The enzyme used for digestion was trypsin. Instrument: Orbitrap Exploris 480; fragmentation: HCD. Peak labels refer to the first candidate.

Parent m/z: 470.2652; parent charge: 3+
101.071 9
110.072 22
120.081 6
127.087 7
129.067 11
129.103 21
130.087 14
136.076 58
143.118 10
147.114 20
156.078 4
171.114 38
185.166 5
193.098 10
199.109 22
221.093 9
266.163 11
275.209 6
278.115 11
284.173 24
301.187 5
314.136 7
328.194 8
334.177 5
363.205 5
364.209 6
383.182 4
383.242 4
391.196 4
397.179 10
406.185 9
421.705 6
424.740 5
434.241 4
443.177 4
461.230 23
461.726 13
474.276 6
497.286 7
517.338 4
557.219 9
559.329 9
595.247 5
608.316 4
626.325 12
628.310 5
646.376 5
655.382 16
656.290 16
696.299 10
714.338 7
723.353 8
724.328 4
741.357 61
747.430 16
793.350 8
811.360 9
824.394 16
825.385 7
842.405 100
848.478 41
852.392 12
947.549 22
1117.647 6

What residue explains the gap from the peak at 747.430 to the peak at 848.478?
Gap of 101.048 observed, consistent with residue mass 101.048 for threonine (T).

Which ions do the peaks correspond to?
{"a2": 101.071, "b2": 129.067, "y1-H2O": 129.103, "y1-NH3": 130.087, "immonium Y": 136.076, "y1": 147.114, "y2": 275.209, "internal GYG": 278.115, "internal YGL": 334.177, "internal GYGL": 391.196, "y7++": 424.740, "y8++": 474.276, "y4": 517.338, "y10++": 559.329, "y5": 646.376, "y6": 747.430, "y7": 848.478, "y8": 947.549, "y10": 1117.647}

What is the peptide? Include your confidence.
AGYGLVTTEELKK [high, 99%]